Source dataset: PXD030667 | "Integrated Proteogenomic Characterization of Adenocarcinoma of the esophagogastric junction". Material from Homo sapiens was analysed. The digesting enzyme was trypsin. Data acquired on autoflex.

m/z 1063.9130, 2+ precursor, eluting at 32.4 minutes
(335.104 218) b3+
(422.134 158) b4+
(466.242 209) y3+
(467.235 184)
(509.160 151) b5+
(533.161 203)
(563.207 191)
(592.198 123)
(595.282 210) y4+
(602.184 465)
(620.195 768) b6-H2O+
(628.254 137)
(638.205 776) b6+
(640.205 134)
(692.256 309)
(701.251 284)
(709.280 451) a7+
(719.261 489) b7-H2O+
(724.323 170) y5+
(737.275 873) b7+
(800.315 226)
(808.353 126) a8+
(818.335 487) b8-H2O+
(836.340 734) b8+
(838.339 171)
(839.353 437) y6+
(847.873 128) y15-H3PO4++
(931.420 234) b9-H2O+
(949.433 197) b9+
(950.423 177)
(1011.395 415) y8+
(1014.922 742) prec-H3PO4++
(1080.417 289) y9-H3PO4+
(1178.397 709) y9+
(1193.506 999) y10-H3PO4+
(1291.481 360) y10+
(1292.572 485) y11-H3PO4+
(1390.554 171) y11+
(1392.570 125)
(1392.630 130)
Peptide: SSC(cam)SSEVVLS(ph)GDDEEYQR
Est. probability: 0.99
Modifications: carbamidomethylation on C3 and phosphorylation on S10
Calculated monoisotopic mass: 2125.8147 Da
Mass error: -1.5 ppm
Species: Homo sapiens
Peptide ends: one end was not made by the enzyme
Residues the ladder does not order: S1-C3, G11-D12, Y16-R18